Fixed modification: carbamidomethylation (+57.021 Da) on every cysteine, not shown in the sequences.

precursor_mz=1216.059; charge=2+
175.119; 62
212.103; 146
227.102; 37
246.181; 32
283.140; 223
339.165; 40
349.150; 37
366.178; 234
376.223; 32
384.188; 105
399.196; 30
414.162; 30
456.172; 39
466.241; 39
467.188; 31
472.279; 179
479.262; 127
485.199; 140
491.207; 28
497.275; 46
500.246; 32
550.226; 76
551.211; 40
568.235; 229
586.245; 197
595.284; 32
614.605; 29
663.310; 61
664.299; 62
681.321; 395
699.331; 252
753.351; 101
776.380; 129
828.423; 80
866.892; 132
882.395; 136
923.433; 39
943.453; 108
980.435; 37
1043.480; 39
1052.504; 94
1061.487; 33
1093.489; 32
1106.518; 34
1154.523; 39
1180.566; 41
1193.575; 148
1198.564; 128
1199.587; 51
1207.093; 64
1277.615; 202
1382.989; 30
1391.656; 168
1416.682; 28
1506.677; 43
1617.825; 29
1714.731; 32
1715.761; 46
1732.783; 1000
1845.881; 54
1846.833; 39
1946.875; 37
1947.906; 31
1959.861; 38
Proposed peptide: SDPNATIPEDNPQGIEASEQYR
Match confidence: almost certain, 99%
PTMs: none
Chemical formula: C101H155N29O41
Monoisotopic mass: 2430.0935 Da
Share of listed intensity explained: 65%
Cleavages seen: 14 of 21
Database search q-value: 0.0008
Organism: Saccharomyces cerevisiae
Neutral mass: 2430.103 Da
Specificity: one end was not made by the enzyme
Ion assignments: 175.119 y1; 212.103 internal-PN; 227.102 internal-PE; 283.140 internal-PNA; 384.188 internal-PNAT; 414.162 b4; 456.172 internal-PEDN; 466.241 y3; 467.188 b5-H2O; 485.199 b5; 497.275 internal-PNATI; 568.235 b6-H2O; 586.245 b6; 595.284 y4; 664.299 y5-H2O; 681.321 b7-H2O; 699.331 b7; 753.351 y6; 866.892 y15^2; 882.395 y7; 923.433 y16^2; 1052.504 y9; 1106.518 y20-NH3^2; 1180.566 y10; 1277.615 y11; 1391.656 y12; 1506.677 y13; 1715.761 y15-NH3; 1732.783 y15

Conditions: This one is from Saccharomyces cerevisiae. Recorded for this sample: material: affinity-purified protein complexes from cell lysate; medium: YPD rich medium; time: grown to OD600 1.0; extract: anti-FLAG or IgG bead affinity purification, on-bead trypsin digest. Digestion enzyme: trypsin. The measurements used Q Exactive HF as the mass spectrometer and HCD for fragmentation.